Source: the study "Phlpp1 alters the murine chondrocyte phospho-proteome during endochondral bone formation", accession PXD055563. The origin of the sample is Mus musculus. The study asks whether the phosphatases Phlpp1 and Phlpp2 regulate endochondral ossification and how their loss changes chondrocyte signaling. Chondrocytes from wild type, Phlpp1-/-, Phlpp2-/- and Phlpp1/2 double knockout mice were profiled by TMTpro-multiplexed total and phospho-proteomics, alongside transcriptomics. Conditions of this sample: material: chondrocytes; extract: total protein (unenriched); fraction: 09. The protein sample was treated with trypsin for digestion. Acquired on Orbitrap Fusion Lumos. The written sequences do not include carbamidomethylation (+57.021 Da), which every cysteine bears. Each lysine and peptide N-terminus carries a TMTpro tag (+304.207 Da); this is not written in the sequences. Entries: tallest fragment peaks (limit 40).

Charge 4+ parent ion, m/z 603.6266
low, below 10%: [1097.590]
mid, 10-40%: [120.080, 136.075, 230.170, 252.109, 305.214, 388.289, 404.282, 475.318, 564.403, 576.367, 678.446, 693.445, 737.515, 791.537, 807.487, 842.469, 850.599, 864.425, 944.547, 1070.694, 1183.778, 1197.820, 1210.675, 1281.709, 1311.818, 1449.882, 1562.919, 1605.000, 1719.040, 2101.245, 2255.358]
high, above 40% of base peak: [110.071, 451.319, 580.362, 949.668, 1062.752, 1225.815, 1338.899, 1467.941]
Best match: KLVLYLEHNLEK
How sure: firm, 99%
PTMs: only the fixed ones
Chemical formula: C94[13C]21H190N20[15N]6O28
Calculated monoisotopic mass: 2410.4770 Da
Mass error: +0.1 ppm
Cleavages seen: 11 of 11
Species: Mus musculus
Precursor neutral mass: 2410.477 Da
Order taken from the database: none
Interpreted peaks: 451.319 -> y1, 580.362 -> y2, 693.445 -> y3, 807.487 -> y4, 944.547 -> y5, 737.515 -> b1, 850.599 -> b2, 949.668 -> b3, 1062.752 -> b4, 1225.815 -> b5, 1338.899 -> b6, 1467.941 -> b7, 1605.000 -> b8, 1719.040 -> b9, 1197.820 -> a5, 252.109 -> int(HN), 110.071 -> H immonium, 136.075 -> Y immonium, 305.214 -> intact tag